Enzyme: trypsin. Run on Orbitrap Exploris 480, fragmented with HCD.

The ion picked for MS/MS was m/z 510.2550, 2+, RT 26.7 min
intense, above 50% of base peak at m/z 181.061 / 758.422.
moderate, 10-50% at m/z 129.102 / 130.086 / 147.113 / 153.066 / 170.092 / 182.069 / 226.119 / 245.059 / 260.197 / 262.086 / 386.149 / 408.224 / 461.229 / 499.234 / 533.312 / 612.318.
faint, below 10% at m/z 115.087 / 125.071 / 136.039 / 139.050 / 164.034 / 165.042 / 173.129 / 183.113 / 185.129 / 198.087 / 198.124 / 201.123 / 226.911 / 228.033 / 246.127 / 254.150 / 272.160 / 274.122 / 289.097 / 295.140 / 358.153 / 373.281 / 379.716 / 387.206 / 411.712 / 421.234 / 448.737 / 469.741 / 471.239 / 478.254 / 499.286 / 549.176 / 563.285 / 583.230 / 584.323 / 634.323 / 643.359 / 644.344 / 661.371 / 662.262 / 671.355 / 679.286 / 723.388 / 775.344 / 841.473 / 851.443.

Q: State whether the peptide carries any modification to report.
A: Yes, oxidation on M2 and carbamidomethylation on C5.

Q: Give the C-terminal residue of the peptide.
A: That is lysine (K).

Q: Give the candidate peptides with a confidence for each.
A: NM(ox)PQC(cam)ILK (99%)

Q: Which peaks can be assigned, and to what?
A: 129.102 (y1-18) | 130.086 (y1-17) | 147.113 (y1) | 198.087 (b2-64) | 245.059 (b2-17) | 260.197 (y2) | 262.086 (b2) | 295.140 (b3-64) | 373.281 (y3) | 379.716 (y6(2+)) | 386.149 (internal-PQC(cam)) | 387.206 (internal-C(cam)IL) | 478.254 (parent-64(2+)) | 499.234 (internal-PQC(cam)I) | 533.312 (y4) | 583.230 (b5-64) | 612.318 (internal-PQC(cam)IL) | 644.344 (y5-17) | 661.371 (y5) | 758.422 (y6)

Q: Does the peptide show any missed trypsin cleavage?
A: The peptide contains none.

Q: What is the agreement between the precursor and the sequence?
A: The computed m/z is 510.2543; the error is therefore +1.4 ppm.

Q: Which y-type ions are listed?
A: y1, y2, y3, y4, y5 and y6.